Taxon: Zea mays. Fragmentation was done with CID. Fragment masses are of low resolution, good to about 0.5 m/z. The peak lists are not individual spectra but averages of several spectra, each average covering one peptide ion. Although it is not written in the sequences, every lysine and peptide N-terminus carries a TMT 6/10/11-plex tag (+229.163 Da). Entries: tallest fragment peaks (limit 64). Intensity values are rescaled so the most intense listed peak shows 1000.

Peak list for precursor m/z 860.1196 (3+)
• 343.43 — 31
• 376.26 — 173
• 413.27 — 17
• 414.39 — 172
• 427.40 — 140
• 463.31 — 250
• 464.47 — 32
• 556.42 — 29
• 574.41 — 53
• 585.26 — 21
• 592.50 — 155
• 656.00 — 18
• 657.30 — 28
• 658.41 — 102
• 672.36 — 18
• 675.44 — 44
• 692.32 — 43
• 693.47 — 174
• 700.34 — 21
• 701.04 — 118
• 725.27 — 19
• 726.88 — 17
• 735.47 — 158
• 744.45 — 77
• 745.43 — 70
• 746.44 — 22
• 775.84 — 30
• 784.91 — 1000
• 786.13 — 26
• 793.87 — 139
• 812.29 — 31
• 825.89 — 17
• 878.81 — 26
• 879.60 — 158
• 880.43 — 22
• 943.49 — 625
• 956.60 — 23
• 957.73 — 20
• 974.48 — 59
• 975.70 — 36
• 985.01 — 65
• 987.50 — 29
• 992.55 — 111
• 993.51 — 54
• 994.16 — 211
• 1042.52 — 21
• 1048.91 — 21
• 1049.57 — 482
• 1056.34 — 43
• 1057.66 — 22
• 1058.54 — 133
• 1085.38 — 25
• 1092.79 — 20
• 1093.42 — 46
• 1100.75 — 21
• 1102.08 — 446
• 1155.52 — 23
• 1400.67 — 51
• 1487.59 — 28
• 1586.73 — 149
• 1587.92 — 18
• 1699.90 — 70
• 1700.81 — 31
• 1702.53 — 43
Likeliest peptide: LAPFSPDQEDASVLWTESK 99%
Chemical formula: C111[13C]8H182N24[15N]2O37
Calculated monoisotopic mass: 2577.3368 Da
Intensity explained: 84%
Bonds covered: 10 of 18
Order not fixed by the main ion series: L1-A2, P3-F4, S5-A11
Annotation: y1 376.26, y2 463.31, y3 592.50, y4 693.47, y5 879.60, y6 992.55, b2 414.39, b4 658.41, b11 1400.67, b11^2 701.04, b12 1487.59, b12^2 744.45, b13 1586.73, b13^2 793.87, b14 1699.90, b15^2 943.49, b16^2 994.16, b17^2 1058.54, b18^2 1102.08, y3-H2O 574.41, y4-H2O 675.44, y6-H2O 974.48, b12-H2O^2 735.47, b13-H2O^2 784.91, b16-H2O^2 985.01, b17-H2O^2 1049.57, a8 1057.66, y2 isotope 464.47, y5 isotope 880.43, y6 isotope 993.51, b13 isotope 1587.92, b14 isotope 1700.81